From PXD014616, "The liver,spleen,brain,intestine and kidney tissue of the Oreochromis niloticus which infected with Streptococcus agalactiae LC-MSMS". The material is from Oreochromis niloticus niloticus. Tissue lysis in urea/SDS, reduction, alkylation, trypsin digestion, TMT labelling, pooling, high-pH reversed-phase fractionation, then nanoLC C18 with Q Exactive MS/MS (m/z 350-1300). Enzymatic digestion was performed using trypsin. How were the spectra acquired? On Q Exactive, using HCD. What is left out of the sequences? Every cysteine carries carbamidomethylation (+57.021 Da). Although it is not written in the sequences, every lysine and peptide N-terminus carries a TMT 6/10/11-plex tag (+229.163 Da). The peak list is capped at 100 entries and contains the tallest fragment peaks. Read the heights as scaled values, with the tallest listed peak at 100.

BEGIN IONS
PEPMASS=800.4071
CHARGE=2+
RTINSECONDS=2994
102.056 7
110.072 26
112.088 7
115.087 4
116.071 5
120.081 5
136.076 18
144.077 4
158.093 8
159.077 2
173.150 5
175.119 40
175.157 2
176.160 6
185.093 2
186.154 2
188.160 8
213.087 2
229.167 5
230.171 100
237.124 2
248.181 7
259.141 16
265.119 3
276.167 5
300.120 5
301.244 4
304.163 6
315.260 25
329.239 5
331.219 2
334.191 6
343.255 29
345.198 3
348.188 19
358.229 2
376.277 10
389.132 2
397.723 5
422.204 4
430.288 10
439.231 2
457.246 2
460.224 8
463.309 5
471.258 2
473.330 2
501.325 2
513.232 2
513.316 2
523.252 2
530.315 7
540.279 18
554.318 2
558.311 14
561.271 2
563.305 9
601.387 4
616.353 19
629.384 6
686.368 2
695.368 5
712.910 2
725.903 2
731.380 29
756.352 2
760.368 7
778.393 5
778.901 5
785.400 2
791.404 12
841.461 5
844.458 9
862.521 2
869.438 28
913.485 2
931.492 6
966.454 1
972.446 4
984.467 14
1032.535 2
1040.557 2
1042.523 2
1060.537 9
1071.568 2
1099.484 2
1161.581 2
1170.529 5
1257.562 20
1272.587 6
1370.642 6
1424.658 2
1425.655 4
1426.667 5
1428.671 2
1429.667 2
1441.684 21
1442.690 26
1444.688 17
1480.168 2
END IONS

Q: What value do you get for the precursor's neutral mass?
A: Taking the proton mass 1.00728 off the m/z and then multiplying by 2 gives 1598.800 Da.

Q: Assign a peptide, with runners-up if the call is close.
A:
1) ISADDISETYTR (0.99)

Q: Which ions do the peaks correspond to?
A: {"tag ion": 230.171, "y1": 175.119, "b5": 731.380, "b1": 343.255, "y7": 869.438, "a1": 315.260, "y11": 1257.562, "b4": 616.353, "imm(Y)": 136.076, "y4": 540.279, "y2-NH3": 259.141, "y8": 984.467, "prec-H2O²⁺": 791.404, "b2": 430.288, "b6": 844.458, "b8": 1060.537, "y1-NH3": 158.093, "imm(R-NH3)": 112.088, "imm(E)": 102.056, "b7": 931.492, "y10": 1170.529, "y2": 276.167, "y3-NH3": 422.204, "internal TY": 265.119, "internal SADD": 389.132, "y6": 756.352, "a3": 473.330, "b3": 501.325, "y9": 1099.484, "y3": 439.231, "internal TY-CO": 237.124, "b9": 1161.581, "b8-H2O": 1042.523, "y4-NH3": 523.252, "b7-H2O": 913.485, "internal SA": 159.077, "y8-H2O": 966.454}
Probable second peptide in the scan: VSNVPDVMPEER (2+), giving y2 304.163, b3 530.315, b4 629.384, y6 760.368, b6 841.461, y8 972.446, b8 1071.568, y11 1272.587